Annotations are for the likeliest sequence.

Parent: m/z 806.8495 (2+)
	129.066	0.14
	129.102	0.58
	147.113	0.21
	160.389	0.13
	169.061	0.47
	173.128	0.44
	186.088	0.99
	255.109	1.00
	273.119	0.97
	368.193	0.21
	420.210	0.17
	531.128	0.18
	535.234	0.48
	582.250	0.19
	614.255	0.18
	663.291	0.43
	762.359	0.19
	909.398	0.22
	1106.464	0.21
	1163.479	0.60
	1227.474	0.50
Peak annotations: 147.11 = y1 +K | 420.21 = y4 +DSA | 535.23 = y5 +D | 663.29 = y6 +Q | 762.36 = y7 +V | 909.40 = y8 +M[Oxidation] | 614.26 = y12++ | 186.09 = b2 +GQ | 273.12 = b3 +S | 129.10 = y1-H2O | 582.25 = y12-CH4SO++ | 169.06 = b2-NH3 | 255.11 = b3-H2O | 368.19 = b4-H2O
Possible peptides:
  GQSLGGGM[Oxidation]M[Oxidation]VQDDSAK	0.90
Mods: oxidation on M8 and oxidation on M9
Formula: C62H105N19O27S2
Bonds covered: 9 of 15
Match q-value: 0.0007

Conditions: Enzyme used for proteolysis: trypsin. The instrument was Q Exactive, and the fragmentation method was HCD.